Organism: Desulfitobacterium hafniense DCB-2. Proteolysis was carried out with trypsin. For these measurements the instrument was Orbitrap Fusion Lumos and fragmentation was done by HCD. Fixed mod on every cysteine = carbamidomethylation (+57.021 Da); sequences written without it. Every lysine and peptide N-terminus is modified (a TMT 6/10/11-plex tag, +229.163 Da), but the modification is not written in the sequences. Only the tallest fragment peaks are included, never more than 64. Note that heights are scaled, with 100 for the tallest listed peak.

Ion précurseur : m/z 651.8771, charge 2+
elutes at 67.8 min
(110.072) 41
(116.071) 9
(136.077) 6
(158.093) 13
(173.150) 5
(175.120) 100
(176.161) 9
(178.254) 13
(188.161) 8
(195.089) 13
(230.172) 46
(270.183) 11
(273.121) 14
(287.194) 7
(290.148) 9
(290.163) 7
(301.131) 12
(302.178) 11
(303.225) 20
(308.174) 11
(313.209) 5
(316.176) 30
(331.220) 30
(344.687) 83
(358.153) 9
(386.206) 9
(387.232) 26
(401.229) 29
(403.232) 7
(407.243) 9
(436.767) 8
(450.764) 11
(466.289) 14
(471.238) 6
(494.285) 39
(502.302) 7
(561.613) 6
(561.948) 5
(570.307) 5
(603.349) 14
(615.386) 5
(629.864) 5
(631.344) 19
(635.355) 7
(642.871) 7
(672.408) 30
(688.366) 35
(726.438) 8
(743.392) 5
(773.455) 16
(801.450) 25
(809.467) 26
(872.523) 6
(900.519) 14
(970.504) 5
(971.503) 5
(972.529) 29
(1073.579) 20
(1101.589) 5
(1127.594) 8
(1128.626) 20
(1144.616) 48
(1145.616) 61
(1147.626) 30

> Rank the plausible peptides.
TYHGLVLDR (confidence 0.99)

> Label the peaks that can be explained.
{"y1": 175.120, "b4++": 344.687, "tag ion": 230.172, "imm H": 110.072, "b2": 494.285, "b4": 688.366, "b1": 331.220, "y6": 672.408, "y8": 972.529, "b5++": 401.229, "y7": 809.467, "b5": 801.450, "a1": 303.225, "b8": 1128.626, "b3": 631.344, "a5": 773.455, "y2-NH3": 273.121, "a2": 466.289, "b6": 900.519, "a3": 603.349, "y1-NH3": 158.093, "int. HG": 195.089, "int. YH": 301.131, "int. GLV": 270.183, "b6++": 450.764, "int. HGL": 308.174, "y2": 290.148, "int. HGLV": 407.243, "int. YHG": 358.153, "y3-NH3": 386.206, "p-H2O++": 642.871, "y3": 403.232, "y4": 502.302, "imm Y": 136.077, "a6": 872.523, "int. YHGL": 471.238, "y5": 615.386}

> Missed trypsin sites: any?
Missed cleavages: none.

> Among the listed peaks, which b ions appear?
b1, b2, b3, b4, b5, b6 and b8.

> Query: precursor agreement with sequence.
Referenced to the computed m/z of 651.8720, the error is +7.8 ppm.

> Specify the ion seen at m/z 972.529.
m/z 972.529 is identified as y8, representing the last 8 residues (YHGLVLDR), charge 1+.